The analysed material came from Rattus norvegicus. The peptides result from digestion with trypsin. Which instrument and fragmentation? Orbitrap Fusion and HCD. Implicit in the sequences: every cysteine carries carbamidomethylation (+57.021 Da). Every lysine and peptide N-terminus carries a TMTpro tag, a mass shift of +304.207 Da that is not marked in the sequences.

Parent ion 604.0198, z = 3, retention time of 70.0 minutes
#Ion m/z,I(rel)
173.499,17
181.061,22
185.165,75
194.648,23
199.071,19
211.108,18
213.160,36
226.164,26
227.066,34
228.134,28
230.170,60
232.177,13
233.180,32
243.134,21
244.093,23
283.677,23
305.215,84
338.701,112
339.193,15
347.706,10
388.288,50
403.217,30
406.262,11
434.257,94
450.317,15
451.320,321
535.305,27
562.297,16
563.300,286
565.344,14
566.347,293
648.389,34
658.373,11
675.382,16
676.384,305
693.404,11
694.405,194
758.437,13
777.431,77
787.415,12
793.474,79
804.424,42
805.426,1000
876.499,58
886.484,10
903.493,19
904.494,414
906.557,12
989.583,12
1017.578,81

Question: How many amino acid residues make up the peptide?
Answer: It has 10 residues.

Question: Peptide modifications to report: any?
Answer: No, nothing to report.

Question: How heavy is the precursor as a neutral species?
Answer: 1809.038 Da, found by subtracting 1.00728 from the m/z and multiplying the difference by 3.

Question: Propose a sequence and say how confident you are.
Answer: EELEVLVQDK (near certain, 99%)

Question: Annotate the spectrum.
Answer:
- 451.320: y(1)
- 226.164: y(1)^2+
- 566.347: y(2)
- 283.677: y(2)^2+
- 694.405: y(3)
- 347.706: y(3)^2+
- 793.474: y(4)
- 906.557: y(5)
- 434.257: b(1)
- 563.300: b(2)
- 676.384: b(3)
- 805.426: b(4)
- 904.494: b(5)
- 1017.578: b(6)
- 338.701: y(3)-H2O^2+
- 339.193: y(3)-NH3^2+
- 658.373: b(3)-H2O
- 787.415: b(4)-H2O
- 886.484: b(5)-H2O
- 406.262: a(1)
- 535.305: a(2)
- 648.389: a(3)
- 777.431: a(4)
- 876.499: a(5)
- 989.583: a(6)
- 185.165: int VL-CO
- 213.160: int VL
- 228.134: int VQ
- 243.134: int EL
- 244.093: int QD
- 305.215: cleaved tag

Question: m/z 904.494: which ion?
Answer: The ion at m/z 904.494 is b(5), corresponding to the first 5 residues (EELEV), charge 1+.